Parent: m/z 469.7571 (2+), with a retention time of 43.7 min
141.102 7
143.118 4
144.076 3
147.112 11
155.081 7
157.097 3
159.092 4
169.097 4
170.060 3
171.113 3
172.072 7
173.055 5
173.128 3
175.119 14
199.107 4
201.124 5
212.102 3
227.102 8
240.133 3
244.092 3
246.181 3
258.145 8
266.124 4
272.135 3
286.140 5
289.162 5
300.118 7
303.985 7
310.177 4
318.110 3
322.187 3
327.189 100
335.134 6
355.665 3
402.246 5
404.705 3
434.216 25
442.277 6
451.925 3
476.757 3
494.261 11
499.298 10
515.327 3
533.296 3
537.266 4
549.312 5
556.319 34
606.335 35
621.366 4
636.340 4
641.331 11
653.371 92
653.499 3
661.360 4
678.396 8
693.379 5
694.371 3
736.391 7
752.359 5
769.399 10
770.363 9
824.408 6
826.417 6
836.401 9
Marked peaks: y(7)++ (327.189) | y(7) (653.371) | y(6) (556.319) | y(1) (175.119) | y(5) (499.298) | a(3) (258.145) | internal PG (155.081) | y(4) (442.277) | b(3) (286.140) | b(2) (173.055) | y(7)-NH3 (636.340) | internal GL-CO (143.118) | internal GL (171.113) | internal PGG (212.102)
Hits:
#1 DGLPGGPGLR 0.99
Mods: none; Monoisotopic mass: 937.4981 Da; Precursor error: +1.6 ppm; Bonds covered: 6 of 9; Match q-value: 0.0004; Source protein: Collagen type III alpha 1 chain (COL3A1, Q08E14); Location: 527-536; Taxon: Bos taurus

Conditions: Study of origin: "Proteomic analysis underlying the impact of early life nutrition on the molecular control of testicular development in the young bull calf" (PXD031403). The sample under study is from Bos taurus. Experimental condition: material: testes parenchyma. enzyme=trypsin. Acquisition: HCD on Q Exactive.